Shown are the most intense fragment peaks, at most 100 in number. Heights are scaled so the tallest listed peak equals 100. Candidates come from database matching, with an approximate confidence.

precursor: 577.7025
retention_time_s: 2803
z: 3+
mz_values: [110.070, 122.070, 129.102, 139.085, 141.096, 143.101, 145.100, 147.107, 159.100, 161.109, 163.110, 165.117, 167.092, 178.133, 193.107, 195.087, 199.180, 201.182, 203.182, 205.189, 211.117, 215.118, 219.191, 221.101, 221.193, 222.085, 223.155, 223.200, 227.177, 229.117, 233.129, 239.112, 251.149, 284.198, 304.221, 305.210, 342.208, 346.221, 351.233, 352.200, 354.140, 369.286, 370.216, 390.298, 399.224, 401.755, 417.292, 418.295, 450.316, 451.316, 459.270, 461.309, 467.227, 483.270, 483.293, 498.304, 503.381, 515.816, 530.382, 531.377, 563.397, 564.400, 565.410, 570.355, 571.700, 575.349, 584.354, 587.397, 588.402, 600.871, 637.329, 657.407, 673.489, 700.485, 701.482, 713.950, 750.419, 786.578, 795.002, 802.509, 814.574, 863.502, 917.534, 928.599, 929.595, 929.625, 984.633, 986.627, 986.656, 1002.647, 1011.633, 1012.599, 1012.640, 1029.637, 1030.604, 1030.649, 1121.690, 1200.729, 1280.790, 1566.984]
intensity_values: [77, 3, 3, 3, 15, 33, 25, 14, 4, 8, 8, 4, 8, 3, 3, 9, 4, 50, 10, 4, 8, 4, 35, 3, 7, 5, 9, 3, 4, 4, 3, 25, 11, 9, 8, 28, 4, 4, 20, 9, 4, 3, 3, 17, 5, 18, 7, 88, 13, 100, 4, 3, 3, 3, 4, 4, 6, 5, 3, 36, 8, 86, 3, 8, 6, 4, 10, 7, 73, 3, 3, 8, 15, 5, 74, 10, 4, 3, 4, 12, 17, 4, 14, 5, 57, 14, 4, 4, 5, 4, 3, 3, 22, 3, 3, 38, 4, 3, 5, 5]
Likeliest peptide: (itraq8)-ILGLLDTHLK(itraq8)
Est. probability: 99%
Alternative assignments: n/a
Mods: an iTRAQ 8-plex tag on the N-terminus and an iTRAQ 8-plex tag on K10; Chemical formula: C66[13C]14H139N19[15N]2O20; Error: -3.4 ppm; Backbone bonds with an ion: 9 of 9; Source protein: Elongation factor 1-gamma (Eef1g, Q9D8N0); Organism: Mus musculus; Observed mass: 1730.086 Da
Assigned peaks:
m/z 451.316: y1
m/z 418.295: b1
m/z 564.400: y2
m/z 110.070: immonium H
m/z 701.482: b4
m/z 588.402: b3
m/z 929.595: b6
m/z 1030.649: b7
m/z 531.377: b2
m/z 305.210: intact tag
m/z 239.112: internal-TH
m/z 1012.640: b7-H2O
m/z 351.233: y3++
m/z 401.755: y4++
m/z 390.298: a1
m/z 814.574: b5
m/z 673.489: a4
m/z 917.534: y5
m/z 802.509: y4
m/z 251.149: internal-HL
m/z 584.354: b8++
m/z 284.198: internal-LGL
m/z 223.155: internal-HL-CO
m/z 657.407: y9++
m/z 211.117: internal-TH-CO
m/z 571.700: p-H2O+++
m/z 503.381: a2
m/z 515.816: y6++
m/z 399.224: internal-GLLD
m/z 1280.790: b9
m/z 229.117: internal-LD
m/z 1002.647: a7
m/z 575.349: b8-H2O++
m/z 459.270: y5++
m/z 354.140: internal-DTH
m/z 1030.604: y6
m/z 1012.599: y6-H2O
m/z 1200.729: y8
m/z 467.227: internal-LDTH
m/z 221.101: internal-TH-H2O
m/z 786.578: a5
m/z 600.871: y8++

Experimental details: The origin of the sample is Mus musculus. Recorded for this sample: material: cultured fibroblast cells; time: 24 h treatment; medium: DMEM with 10% fetal bovine serum; mixed in run: normal NIH-3T3 and Ras-transformed NIH-3T3 cells treated with vehicle (DMSO), geldanamycin, PU-H71 or pochoxime A. Protein digestion was performed with trypsin. Acquisition instrument: TripleTOF 5600.